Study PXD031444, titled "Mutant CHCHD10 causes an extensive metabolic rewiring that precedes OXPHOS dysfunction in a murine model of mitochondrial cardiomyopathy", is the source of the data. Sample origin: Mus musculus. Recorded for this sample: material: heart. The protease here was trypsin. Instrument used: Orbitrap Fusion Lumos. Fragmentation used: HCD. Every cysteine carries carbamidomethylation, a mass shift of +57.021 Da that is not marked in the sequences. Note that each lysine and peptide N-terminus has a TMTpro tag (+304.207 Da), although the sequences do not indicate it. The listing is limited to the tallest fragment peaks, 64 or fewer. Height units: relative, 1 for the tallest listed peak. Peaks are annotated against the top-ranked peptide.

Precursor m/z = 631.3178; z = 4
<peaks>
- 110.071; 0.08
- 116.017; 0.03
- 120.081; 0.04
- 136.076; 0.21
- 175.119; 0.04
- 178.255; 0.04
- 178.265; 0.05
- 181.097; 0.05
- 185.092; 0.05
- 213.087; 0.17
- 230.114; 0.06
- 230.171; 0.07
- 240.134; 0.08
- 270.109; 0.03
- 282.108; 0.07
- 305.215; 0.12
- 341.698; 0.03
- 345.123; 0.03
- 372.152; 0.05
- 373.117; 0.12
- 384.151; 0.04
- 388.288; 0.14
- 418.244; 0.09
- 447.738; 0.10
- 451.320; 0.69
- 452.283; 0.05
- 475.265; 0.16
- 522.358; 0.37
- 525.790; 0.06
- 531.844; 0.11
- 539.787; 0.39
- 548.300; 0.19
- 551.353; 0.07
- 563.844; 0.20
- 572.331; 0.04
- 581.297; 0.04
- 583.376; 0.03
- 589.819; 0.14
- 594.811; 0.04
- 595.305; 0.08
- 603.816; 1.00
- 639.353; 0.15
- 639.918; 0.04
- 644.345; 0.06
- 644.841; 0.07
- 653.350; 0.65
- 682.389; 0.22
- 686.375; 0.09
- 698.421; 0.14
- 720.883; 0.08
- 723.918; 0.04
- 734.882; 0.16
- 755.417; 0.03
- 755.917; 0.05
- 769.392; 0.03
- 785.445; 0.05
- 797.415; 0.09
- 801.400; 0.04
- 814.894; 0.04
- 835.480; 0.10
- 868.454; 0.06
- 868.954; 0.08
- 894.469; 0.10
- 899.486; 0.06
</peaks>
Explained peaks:
y1 +K	451.320
y2 +A	522.358
y3 +C	682.389
y3++	341.698
y4 +D	797.415
y5 +P	894.469
y5++	447.738
b1 +F	452.283
b2 +V	551.353
b3 +F	698.421
b4 +H	835.480
b4++	418.244
b5++ +N	475.265
b6++ +E	539.787
b7++ +Q	603.816
b8++ +V	653.350
b9++ +Y	734.882
b10++ +C	814.894
b7-H2O++	594.811
b7-NH3++	595.305
b8-H2O++	644.345
b8-NH3++	644.841
int PD-CO	185.092
int PD	213.087
int NEQ	372.152
int CPD	373.117
immonium H	110.071
immonium F	120.081
immonium Y	136.076
intact tag	305.215
Likeliest peptide: FVFHNEQVYCPDCAK - 0.99
Mods: only the fixed ones | Formula: C101[13C]14H170N24[15N]4O31S2 | Precursor mass error: +1.6 ppm | Cleavages seen: 14 of 14 | Protein: Four and a half LIM domains protein 1 (Fhl1, P97447) | Measured neutral mass: 2521.242 Da
Likely interfering peptide: M(ox)ELKPGDNLNVNFHLR (4+, m/z 631.10): y1 175.119, y4 572.331, b2 581.297, y5 686.375, y6 785.445, y7 899.486